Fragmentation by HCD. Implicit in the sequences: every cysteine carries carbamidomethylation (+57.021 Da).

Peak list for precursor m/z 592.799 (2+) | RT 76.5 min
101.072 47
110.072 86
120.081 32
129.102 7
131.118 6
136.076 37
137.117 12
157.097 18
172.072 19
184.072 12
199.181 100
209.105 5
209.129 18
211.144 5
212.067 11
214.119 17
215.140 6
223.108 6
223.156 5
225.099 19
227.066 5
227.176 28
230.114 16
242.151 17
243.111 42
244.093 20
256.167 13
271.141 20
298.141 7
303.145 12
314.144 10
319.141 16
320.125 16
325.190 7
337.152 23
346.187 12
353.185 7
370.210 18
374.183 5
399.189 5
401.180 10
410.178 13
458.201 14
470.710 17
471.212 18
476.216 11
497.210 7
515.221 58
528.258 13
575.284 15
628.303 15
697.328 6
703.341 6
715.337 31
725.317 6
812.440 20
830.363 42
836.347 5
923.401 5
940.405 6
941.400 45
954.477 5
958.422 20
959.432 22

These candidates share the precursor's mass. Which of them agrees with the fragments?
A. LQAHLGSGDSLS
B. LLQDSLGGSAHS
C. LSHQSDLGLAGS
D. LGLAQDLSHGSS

Selected: B, LLQDSLGGSAHS.

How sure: very high
Matched peaks:
ion	m/z
a2	199.181
Imm-H	110.072
y6	515.221
Imm-Q	101.072
y10-NH3	941.400
y2	243.111
y9	830.363
y8	715.337
b2	227.176
y10 isotope	959.432
y10	958.422
int. QD	244.093
y2-H2O	225.099
y10-H2O^2+ isotope	471.212
y10-H2O^2+	470.710
int. LQ	242.151
y7	628.303
y5	458.201
y4	401.180
y3	314.144
y6-H2O	497.210
y10-H2O	940.405
y8-H2O	697.328
int. AH	209.105